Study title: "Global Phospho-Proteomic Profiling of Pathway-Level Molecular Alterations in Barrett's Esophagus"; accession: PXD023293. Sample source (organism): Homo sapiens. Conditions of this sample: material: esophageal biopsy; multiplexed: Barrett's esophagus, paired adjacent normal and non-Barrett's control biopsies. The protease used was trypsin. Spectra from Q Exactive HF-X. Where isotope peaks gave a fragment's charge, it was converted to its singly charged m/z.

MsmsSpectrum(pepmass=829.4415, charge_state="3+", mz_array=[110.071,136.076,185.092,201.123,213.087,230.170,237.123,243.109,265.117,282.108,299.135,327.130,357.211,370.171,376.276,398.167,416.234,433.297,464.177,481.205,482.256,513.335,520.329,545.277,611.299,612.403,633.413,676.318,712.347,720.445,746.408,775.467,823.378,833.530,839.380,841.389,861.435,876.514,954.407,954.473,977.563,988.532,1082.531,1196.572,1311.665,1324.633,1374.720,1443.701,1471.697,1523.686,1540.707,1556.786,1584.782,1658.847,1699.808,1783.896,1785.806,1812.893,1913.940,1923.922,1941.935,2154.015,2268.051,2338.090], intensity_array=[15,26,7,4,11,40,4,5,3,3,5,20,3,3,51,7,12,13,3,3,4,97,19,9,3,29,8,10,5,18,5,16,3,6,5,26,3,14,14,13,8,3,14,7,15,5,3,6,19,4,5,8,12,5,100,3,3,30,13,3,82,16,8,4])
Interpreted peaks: 376.28 is y1 +K(+229.16), 433.30 is y2 +G, 520.33 is y3 +S, 633.41 is y4 +L, 720.45 is y5 +S, 833.53 is y6 +L, 482.26 is b2 +(+229.16)-HD, 611.30 is b3 +E, 712.35 is b4 +T, 841.39 is b5 +E, 954.47 is b6 +I, 1082.53 is b7 +Q, 1196.57 is b8 +N, 1324.63 is b9 +Q, 1540.71 is b11 +TD, 823.38 is b5-18, 1523.69 is b11-17, 110.07 is H immonium, 230.17 is whole tag
Sequence: (+229.16)-HDETEIQNQTDLLSLSGK(+229.16)
P(correct): 0.99
Runners-up: n/a
Mods: a TMT 6/10/11-plex tag on the N-terminus and a TMT 6/10/11-plex tag on K18; Precursor mass error: -1.6 ppm; Organism: Homo sapiens; Precursor neutral mass: 2485.303 Da; Termini: one end was not made by the enzyme; Residues whose order the peaks leave open: H1-D2, T10-D11